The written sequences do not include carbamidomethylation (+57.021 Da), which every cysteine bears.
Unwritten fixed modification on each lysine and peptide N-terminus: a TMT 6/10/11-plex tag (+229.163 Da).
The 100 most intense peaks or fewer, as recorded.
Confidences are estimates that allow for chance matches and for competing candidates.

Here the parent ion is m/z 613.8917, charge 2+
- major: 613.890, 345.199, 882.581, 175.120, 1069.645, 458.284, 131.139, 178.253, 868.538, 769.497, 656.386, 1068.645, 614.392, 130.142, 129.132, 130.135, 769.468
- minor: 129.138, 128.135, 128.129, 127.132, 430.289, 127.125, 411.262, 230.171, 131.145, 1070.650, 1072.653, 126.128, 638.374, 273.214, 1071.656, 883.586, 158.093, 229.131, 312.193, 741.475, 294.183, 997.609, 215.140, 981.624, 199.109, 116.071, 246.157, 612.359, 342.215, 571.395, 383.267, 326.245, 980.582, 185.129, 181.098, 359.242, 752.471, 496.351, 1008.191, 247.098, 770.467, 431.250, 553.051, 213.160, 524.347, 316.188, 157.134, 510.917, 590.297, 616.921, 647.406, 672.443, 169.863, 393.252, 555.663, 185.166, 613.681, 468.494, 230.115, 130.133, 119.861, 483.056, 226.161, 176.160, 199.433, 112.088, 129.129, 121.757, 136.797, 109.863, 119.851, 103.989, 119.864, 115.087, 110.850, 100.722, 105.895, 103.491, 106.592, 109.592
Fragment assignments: 175.120 y1, 246.157 y2, 359.242 y3, 571.395 y5, 672.443 y6, 769.497 y7, 882.581 y8, 345.199 b1, 458.284 b2, 656.386 b4, 769.468 b5, 868.538 b6, 981.624 b7, 158.093 y1-NH3, 229.131 y2-NH3, 342.215 y3-NH3, 752.471 y7-NH3, 638.374 b4-H2O, 430.289 a2, 741.475 a5, 613.890 precursor^2, 157.134 int LA-CO, 181.098 int PT-H2O, 185.129 int LA, 185.166 int LV-CO, 199.109 int PT, 213.160 int LV, 215.140 int TL, 294.183 int IPT-H2O, 312.193 int IPT, 326.245 int LVL, 411.262 int PTLV, 524.347 int PTLVL, 112.088 R-NH3 immonium, 230.171 cleaved tag, 126.128 tag reporter, 127.125 tag reporter, 127.132 tag reporter, 128.129 tag reporter, 128.135 tag reporter, 129.129 tag reporter, 129.132 tag reporter, 129.138 tag reporter, 130.133 tag reporter, 130.135 tag reporter, 130.142 tag reporter, 131.139 tag reporter, 131.145 tag reporter, 614.392 precursor^2 13C, 770.467 b5 13C, 883.586 y8 13C
Best candidate: DIPTLVLAR (prob. 99%)
PTMs: only the fixed ones
Elemental formula: C53[13C]4H100N13[15N]O15
Calculated monoisotopic mass: 1225.7597 Da
Precursor error: +7.4 ppm
Cleavages seen: 8 of 8
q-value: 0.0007
From protein: Transcriptional regulator, TetR family (Dhaf_1118, B8FZV4)
Organism: Desulfitobacterium hafniense
Measured neutral mass: 1225.769 Da

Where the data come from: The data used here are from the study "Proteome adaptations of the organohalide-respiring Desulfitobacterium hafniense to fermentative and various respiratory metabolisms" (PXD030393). Sample organism: Desulfitobacterium hafniense DCB-2. Sample details: strain: DCB-2; material: cells; extract: OFF-Gel peptide fraction; fraction: 08. The enzyme used for digestion was trypsin. The instrument was Orbitrap Fusion Lumos, and the fragmentation method was HCD.